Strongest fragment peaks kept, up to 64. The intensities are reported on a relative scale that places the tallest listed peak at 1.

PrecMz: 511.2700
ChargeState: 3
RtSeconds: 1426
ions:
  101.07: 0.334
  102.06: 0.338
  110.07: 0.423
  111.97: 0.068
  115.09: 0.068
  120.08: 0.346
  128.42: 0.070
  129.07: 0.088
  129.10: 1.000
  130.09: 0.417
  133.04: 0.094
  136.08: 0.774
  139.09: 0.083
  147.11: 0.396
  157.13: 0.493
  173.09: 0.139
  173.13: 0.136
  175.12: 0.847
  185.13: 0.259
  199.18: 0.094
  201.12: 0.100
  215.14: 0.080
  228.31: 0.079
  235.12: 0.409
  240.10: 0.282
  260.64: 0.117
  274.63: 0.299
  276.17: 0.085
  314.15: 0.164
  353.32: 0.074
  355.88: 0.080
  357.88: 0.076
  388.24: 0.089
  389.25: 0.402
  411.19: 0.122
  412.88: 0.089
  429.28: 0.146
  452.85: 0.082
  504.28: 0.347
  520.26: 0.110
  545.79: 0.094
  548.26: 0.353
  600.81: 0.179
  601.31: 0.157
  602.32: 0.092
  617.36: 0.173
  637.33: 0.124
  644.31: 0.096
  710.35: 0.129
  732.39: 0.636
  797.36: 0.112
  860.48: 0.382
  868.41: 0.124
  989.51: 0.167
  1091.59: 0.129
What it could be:
  IAEQTEKDIDLTR (very strong, 99%)
PTMs: none
Chemical formula: C64H110N18O25
Mass error: -0.5 ppm
Intensity explained: 37%
Bond coverage: 9 of 12
Annotated peaks: 101.07 -> immonium Q | 102.06 -> immonium E | 157.13 -> a2 | 175.12 -> y1 | 185.13 -> b2 | 276.17 -> y2 | 389.25 -> y3 | 504.28 -> y4 | 545.79 -> y9++ | 600.81 -> y10-H2O++ | 601.31 -> y10-NH3++ | 617.36 -> y5 | 732.39 -> y6 | 860.48 -> y7

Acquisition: Sampled organism(s): Homo sapiens. Conditions of this sample: material: ejaculated spermatozoa. The protein sample was treated with trypsin for digestion. How were the ions fragmented? By HCD.